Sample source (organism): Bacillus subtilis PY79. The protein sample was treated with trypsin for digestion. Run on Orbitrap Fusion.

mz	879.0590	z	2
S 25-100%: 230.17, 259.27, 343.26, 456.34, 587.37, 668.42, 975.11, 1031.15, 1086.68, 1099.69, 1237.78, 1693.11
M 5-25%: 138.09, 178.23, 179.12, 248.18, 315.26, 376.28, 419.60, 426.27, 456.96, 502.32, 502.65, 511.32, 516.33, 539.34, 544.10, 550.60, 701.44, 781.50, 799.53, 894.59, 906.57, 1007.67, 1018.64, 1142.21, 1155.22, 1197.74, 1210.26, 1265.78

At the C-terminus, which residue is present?
Lysine, K.

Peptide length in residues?
It contains 11 residues.

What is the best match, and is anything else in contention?
[TMT6plex]-LLPDLLLVM[Oxidation]QK[TMT6plex] (90%)

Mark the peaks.
343.26 b1, 230.17 tag ion, 456.34 b2, 1237.78 y9-CH4SO, 668.42 b4, 587.37 y3-CH4SO, 315.26 a1, 894.59 b6, 1007.67 b7, 376.28 y1, 799.53 y5-CH4SO, 781.50 b5

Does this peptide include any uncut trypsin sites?
There are none.

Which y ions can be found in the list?
y1.

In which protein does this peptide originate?
Central glycolytic genes regulator (cggR, O32253), residues 11 to 21.

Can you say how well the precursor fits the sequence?
Theoretical m/z = 879.0542, thus error = +5.5 ppm.